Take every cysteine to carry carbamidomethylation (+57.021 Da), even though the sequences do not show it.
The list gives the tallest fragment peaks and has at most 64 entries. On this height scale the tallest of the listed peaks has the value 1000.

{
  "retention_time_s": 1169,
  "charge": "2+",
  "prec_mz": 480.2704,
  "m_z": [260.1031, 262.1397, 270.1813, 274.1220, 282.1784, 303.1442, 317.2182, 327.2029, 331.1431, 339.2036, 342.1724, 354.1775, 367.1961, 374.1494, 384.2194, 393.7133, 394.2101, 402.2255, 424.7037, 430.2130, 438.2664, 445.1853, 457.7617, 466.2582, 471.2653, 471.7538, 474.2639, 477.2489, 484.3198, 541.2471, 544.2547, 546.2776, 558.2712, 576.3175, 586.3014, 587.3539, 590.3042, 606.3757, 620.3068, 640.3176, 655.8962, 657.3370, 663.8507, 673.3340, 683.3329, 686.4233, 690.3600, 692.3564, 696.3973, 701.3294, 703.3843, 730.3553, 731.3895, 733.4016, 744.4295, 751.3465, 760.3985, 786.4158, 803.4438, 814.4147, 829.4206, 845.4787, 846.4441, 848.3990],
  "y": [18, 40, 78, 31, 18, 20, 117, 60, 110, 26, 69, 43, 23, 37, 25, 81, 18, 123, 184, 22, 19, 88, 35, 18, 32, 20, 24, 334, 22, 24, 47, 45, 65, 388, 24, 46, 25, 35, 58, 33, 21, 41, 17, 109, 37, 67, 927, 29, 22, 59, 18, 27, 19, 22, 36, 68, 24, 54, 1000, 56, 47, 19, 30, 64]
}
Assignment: GVLNVCAVK, firm, 99%
Calculated monoisotopic mass: 958.5270 Da; Error: -0.8 ppm; Share of listed intensity explained: 68%; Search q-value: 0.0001; Residues the ladder does not order: G1-V2, A7-K9
Peak identities: 270.1813 (b3); 317.2182 (y3); 327.2029 (int VLN); 331.1431 (int VCA); 367.1961 (b4-NH3); 374.1494 (int NVC); 384.2194 (b4); 393.7133 (y7-NH3^2); 402.2255 (y7^2); 430.2130 (int VCAV); 445.1853 (int NVCA); 471.2653 (precursor-H2O^2); 471.7538 (precursor-NH3^2); 477.2489 (y4); 576.3175 (y5); 673.3340 (y6-NH3); 690.3600 (y6); 786.4158 (y7-NH3); 803.4438 (y7)

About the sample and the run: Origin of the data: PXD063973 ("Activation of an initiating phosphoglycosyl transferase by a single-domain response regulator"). The sample originates from Myxococcus xanthus DK 1622. Recorded for this sample: strain: DK1622 background; material: cells. Enzyme used for proteolysis: trypsin. How were the spectra acquired? On Orbitrap Exploris 480, using HCD.